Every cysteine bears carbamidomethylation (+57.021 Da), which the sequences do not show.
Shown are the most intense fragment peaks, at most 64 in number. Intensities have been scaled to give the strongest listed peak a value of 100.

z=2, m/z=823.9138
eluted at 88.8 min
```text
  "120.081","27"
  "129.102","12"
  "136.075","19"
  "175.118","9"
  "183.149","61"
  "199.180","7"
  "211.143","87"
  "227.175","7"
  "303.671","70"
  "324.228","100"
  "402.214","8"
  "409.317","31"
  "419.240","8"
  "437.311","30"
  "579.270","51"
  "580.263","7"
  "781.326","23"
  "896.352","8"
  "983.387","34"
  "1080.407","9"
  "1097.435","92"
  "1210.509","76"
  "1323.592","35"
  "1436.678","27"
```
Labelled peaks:
- 120.081: immonium F
- 175.118: y1
- 183.149: a2
- 199.180: int LL-CO
- 211.143: b2
- 227.175: int LL
- 324.228: b3
- 402.214: y3-NH3
- 409.317: a4
- 419.240: y3
- 437.311: b4
- 579.270: y4
- 781.326: y6
- 896.352: y7
- 983.387: y8
- 1080.407: y9-NH3
- 1097.435: y9
- 1210.509: y10
- 1323.592: y11
- 1436.678: y12
Candidate peptides:
  LPLLINSDSDCPFR	99%
Modifications: only the fixed ones
Mass error: -0.2 ppm
Intensity explained: 87%
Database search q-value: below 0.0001
Protein: LysR family transcriptional regulator (IGS65_006380, A0AAX1K117)
Taxon: Streptococcus mutans

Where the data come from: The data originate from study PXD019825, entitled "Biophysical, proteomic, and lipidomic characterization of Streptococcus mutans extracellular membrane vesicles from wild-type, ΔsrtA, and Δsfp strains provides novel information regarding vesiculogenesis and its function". Sample from Streptococcus mutans serotype C. Conditions of this sample: material: cytoplasmic membrane; medium: Terleckyj defined medium; genotype: wild type. Digest: trypsin. Data acquired on Q Exactive HF.